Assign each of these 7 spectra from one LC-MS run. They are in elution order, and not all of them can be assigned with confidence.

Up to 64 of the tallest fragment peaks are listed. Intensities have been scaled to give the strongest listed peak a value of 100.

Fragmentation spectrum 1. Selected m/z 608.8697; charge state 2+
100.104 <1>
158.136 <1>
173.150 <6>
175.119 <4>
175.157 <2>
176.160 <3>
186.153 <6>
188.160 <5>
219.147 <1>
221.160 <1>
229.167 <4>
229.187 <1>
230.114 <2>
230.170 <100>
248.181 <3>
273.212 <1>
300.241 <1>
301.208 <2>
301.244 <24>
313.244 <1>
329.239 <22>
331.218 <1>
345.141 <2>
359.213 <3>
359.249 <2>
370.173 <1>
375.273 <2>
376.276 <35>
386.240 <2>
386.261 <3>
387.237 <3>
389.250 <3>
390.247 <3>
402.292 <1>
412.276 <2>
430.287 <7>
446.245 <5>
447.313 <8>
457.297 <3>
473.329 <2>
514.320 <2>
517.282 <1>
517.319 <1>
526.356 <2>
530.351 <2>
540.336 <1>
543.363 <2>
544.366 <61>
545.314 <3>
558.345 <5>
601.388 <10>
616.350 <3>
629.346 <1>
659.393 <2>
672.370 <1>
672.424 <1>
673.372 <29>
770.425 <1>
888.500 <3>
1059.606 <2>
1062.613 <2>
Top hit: (+229.16)-VTQDPAK(+229.16), 0.90
Fragment ions: 376.276 y1 | 447.313 y2 | 544.366 y3 | 659.393 y4 | 888.500 y6 | 329.239 b1 | 430.287 b2 | 558.345 b3 | 673.372 b4 | 770.425 b5 | 359.249 y1-17 | 526.356 y3-18 | 412.276 b2-18 | 540.336 b3-18 | 301.244 a1 | 402.292 a2 | 530.351 a3 | 230.114 internal TQ | 345.141 internal TQD | 230.170 tag ion
Likely interfering peptide: (+229.16)-ESVAPGAK(+229.16), charge 2, m/z 608.87; its peaks: 446.245 b2 | 545.314 b3 | 601.388 y4 | 616.350 b4 | 672.424 y5

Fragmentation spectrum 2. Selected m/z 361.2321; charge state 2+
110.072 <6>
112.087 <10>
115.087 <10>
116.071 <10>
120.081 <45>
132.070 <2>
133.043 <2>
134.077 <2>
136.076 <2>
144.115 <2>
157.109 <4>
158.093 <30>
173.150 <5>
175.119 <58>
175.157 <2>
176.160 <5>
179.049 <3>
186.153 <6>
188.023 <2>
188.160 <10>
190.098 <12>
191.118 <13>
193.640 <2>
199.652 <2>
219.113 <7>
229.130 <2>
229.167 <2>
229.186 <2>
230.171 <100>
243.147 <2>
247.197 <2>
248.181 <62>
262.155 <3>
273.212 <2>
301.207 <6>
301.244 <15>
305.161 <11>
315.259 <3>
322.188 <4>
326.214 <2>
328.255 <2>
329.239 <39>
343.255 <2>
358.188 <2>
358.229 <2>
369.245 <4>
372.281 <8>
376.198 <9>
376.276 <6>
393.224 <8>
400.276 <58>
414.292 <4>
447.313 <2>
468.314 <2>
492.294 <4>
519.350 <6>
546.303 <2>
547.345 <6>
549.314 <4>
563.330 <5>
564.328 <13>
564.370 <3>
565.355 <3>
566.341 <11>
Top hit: not identified

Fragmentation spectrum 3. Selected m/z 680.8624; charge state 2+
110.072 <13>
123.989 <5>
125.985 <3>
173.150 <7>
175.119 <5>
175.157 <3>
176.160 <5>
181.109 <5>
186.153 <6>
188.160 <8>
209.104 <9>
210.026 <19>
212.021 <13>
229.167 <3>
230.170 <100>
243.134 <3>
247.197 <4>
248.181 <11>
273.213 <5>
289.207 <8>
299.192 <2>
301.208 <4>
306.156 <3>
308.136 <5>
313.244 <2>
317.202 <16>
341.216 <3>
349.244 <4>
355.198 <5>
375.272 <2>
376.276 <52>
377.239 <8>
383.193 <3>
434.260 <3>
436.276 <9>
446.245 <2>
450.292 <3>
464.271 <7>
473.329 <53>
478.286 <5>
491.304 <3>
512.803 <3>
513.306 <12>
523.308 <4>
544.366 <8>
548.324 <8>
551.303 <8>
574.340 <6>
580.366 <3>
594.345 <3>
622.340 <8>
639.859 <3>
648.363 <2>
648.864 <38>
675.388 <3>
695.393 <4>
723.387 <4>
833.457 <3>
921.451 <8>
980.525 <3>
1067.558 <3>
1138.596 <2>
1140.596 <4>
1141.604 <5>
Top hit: (+229.16)-SFSATM(+15.99)DK(+229.16), 0.90
Fragment ions: 376.276 y1 | 491.304 y2 | 317.202 b1 | 464.271 b2 | 551.303 b3 | 622.340 b4 | 723.387 b5 | 574.340 y3-64 | 675.388 y4-64 | 833.457 y6-64 | 980.525 y7-64 | 921.451 b7-64 | 289.207 a1 | 436.276 a2 | 523.308 a3 | 594.345 a4 | 695.393 a5 | 648.864 precursor-64^2 | 230.170 tag ion

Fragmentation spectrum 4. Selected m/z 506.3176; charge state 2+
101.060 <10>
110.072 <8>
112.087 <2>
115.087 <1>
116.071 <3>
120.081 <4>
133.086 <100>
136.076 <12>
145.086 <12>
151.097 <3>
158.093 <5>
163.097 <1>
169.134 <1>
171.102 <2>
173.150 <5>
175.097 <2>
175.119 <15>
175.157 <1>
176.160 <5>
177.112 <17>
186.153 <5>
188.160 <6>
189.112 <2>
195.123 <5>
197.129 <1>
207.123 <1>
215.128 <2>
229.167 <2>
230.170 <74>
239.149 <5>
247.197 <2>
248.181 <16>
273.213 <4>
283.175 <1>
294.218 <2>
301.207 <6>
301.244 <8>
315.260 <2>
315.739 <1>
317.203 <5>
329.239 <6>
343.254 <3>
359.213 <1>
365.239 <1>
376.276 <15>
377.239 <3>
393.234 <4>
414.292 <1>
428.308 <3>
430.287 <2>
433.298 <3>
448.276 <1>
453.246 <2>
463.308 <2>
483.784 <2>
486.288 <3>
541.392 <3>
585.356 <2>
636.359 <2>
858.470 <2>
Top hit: unassigned

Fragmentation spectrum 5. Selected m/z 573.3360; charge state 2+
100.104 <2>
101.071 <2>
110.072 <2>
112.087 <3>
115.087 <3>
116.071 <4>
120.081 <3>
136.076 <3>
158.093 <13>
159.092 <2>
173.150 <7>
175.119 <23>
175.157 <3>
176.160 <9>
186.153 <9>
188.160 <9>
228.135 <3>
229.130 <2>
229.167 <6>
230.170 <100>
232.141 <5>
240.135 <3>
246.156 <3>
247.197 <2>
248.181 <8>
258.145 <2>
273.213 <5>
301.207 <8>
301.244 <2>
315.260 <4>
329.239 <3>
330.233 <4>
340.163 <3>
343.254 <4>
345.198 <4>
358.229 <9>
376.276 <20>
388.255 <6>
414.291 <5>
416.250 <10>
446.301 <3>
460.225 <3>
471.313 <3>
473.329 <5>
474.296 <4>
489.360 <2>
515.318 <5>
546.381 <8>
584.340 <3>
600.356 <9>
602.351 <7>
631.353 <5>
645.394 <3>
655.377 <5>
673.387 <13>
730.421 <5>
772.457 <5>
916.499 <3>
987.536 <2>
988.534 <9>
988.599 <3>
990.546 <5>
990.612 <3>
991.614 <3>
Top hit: (+229.16)-WVSAVQAR, 0.95
Fragment ions: 175.119 y1 | 246.156 y2 | 631.353 y6 | 730.421 y7 | 416.250 b1 | 515.318 b2 | 602.351 b3 | 673.387 b4 | 772.457 b5 | 158.093 y1-17 | 229.130 y2-17 | 584.340 b3-18 | 655.377 b4-18 | 388.255 a1 | 645.394 a4 | 240.135 internal VSA-18 | 258.145 internal VSA | 101.071 imm. Q | 112.087 imm. R-17 | 159.092 imm. W | 230.170 tag ion

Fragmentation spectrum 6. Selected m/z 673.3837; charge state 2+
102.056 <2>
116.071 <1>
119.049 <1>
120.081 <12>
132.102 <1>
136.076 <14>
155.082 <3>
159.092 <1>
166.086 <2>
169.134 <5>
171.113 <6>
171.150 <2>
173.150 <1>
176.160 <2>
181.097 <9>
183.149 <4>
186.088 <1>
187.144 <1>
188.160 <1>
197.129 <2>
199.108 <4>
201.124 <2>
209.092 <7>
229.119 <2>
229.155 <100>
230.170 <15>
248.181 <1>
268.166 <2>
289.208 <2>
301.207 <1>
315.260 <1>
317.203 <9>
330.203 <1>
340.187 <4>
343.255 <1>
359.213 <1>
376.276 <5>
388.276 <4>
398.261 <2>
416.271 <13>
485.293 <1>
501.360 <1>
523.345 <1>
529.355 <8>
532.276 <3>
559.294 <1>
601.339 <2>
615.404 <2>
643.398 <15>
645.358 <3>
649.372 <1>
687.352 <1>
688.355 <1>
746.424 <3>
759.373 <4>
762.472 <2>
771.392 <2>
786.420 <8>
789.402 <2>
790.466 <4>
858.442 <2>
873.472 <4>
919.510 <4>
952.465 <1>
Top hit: unassigned

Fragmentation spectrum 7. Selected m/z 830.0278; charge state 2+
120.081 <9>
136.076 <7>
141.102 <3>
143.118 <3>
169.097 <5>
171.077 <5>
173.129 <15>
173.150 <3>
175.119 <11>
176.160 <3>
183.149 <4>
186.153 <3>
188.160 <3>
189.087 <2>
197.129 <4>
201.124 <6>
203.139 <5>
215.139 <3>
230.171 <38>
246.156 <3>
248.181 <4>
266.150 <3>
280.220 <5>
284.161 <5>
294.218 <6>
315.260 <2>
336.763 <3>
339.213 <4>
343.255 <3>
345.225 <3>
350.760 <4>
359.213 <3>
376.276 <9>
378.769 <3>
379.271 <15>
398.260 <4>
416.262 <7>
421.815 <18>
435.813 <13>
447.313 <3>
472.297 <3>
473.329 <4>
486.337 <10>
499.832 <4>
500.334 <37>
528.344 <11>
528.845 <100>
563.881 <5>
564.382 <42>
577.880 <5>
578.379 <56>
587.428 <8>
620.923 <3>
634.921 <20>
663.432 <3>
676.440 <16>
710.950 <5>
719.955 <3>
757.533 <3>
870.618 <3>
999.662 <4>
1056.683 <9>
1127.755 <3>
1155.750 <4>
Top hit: (+229.16)-K(+229.16)LGLEGVLTSLA, 0.95
Fragment ions: 203.139 y2 | 587.428 b1 | 757.533 b3 | 870.618 b4 | 999.662 b5 | 1056.683 b6 | 528.845 b6^2 | 1155.750 b7 | 578.379 b7^2 | 634.921 b8^2 | 676.440 b9-18^2 | 719.955 b10-18^2 | 1127.755 a7 | 230.171 tag ion

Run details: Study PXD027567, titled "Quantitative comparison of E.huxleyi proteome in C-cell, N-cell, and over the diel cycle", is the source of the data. Species: Emiliania huxleyi. For digestion, trypsin was used. Instrument and fragmentation method: Q Exactive HF, HCD.